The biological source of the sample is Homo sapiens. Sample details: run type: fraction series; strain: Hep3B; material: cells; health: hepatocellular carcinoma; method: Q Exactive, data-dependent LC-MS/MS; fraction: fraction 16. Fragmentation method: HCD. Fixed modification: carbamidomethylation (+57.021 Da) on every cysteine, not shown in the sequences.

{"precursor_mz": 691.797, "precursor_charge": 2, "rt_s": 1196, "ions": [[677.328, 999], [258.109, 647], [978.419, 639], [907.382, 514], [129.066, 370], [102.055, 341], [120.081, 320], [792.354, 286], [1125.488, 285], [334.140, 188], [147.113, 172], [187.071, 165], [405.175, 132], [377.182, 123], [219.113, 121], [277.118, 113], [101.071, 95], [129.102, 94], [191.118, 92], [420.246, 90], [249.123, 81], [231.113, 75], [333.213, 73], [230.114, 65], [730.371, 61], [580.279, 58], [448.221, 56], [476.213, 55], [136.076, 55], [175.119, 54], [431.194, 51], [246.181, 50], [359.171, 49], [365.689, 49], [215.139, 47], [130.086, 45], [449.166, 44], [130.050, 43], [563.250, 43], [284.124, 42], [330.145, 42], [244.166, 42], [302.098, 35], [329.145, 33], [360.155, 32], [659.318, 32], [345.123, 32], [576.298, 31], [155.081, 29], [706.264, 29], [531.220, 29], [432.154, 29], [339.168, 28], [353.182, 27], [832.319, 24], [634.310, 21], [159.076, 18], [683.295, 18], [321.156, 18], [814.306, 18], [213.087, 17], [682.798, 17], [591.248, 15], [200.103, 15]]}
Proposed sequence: AGEFADDPCSSVK
ID confidence: 0.99
Formula: C57H87N15O23S
Share of listed intensity explained: 88%
Backbone bonds with an ion: 11 of 12
Source protein: Catenin alpha-1 (CTNNA1, P35221)
Position in protein: 108-120
Taxon: Homo sapiens
Order not shown by the fragments: A1-G2
Identified fragments:
- 101.071: a2
- 102.055: Imm-E
- 120.081: Imm-F
- 129.066: b2
- 129.102: y1-H2O
- 130.086: y1-NH3
- 147.113: y1
- 159.076: internal-GE-CO
- 187.071: internal-GE
- 191.118: internal-FA-CO
- 213.087: internal-DP
- 219.113: internal-FA
- 230.114: a3
- 246.181: y2
- 249.123: internal-EF-CO
- 258.109: b3
- 277.118: internal-EF
- 302.098: internal-ADD
- 333.213: y3
- 334.140: internal-GEF
- 339.168: y6++
- 345.123: internal-PCS
- 377.182: a4
- 405.175: b4
- 420.246: y4
- 432.154: internal-PCSS
- 448.221: a5
- 449.166: internal-FADD
- 476.213: b5
- 531.220: internal-PCSSV
- 563.250: y10++
- 580.279: y5
- 659.318: y6-H2O
- 677.328: y6
- 682.798: precursor-H2O++
- 683.295: precursor-H2O++ iso1
- 706.264: b7
- 792.354: y7
- 907.382: y8
- 978.419: y9
- 1125.488: y10